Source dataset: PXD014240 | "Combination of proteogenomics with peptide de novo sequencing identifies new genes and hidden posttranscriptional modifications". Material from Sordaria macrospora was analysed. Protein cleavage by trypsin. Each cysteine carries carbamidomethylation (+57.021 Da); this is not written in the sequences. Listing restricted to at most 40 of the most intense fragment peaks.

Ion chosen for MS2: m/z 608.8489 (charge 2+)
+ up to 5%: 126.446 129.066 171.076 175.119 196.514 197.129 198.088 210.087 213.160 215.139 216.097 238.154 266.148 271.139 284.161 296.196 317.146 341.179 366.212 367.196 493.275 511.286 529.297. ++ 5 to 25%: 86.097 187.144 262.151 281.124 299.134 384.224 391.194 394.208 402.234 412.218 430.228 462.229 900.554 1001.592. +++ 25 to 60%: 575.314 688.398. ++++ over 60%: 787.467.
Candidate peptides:
#1 AGSTIVLLAESR, probability 99%
Mods: none
Error: +0.8 ppm
Protein: YCII-related domain-containing protein (SMACR_05525, A0A8S8ZXJ2)
Residues: 134-145
Protein's organism: Sordaria macrospora
Stretches of unproven order: A1-G2
Assignments: 86.10 imm L/I; 129.07 b2; 175.12 y1; 187.14 internal TI-CO; 197.13 internal TI-H2O; 198.09 b3-H2O; 213.16 internal IV; 215.14 internal TI; 216.10 b3; 262.15 y2; 299.13 b4-H2O; 317.15 b4; 391.19 y3; 402.23 a5; 412.22 b5-H2O; 430.23 b5; 462.23 y4; 511.29 b6-H2O; 529.30 b6; 575.31 y5; 688.40 y6; 787.47 y7; 900.55 y8; 1001.59 y9